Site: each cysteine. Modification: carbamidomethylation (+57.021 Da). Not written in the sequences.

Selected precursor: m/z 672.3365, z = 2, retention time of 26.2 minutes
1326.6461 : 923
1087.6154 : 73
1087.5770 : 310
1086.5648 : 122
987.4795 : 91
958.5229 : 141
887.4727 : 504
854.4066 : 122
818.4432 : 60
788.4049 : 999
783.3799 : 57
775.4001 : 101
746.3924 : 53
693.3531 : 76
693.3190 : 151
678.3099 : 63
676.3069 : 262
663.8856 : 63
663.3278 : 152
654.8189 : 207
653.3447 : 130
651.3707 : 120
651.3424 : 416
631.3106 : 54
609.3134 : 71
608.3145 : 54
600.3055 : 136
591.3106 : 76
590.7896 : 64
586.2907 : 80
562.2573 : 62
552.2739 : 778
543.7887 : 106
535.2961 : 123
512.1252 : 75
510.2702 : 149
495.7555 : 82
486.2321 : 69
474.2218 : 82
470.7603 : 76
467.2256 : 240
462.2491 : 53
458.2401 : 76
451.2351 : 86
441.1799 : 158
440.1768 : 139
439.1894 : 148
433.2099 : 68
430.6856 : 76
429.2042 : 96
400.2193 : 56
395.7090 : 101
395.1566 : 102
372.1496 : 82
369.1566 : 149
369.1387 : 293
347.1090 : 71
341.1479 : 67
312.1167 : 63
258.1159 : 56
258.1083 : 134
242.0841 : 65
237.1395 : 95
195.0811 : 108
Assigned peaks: y3 (451.2351); y4 (552.2739); y5 (651.3424); y6 (788.4049); y7 (887.4727); y8 (958.5229); y9 (1086.5648); y9++ (543.7887); y10++ (608.3145); b2 (258.1083); b6 (693.3190); y8-H2O++ (470.7603); b3-NH3 (369.1387); b4-H2O (439.1894); b4-NH3 (440.1768); b6-NH3 (676.3069); precursor-H2O++ (663.3278); internal-HVTE (467.2256)
Assignment: QEQAVHVTEFR
Est. probability: 0.99
Close rivals: none
Chemical formula: C58H90N18O19 | Explained intensity: 48% | Backbone bonds with an ion: 8 of 10 | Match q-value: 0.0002 | Observed mass: 1342.658 Da

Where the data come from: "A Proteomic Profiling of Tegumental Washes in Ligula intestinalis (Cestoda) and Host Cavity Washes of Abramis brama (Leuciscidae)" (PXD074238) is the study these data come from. Sample conditions: extract: PBS wash with protease inhibitors. Proteolytic enzyme: trypsin. Recorded on timsTOF Pro.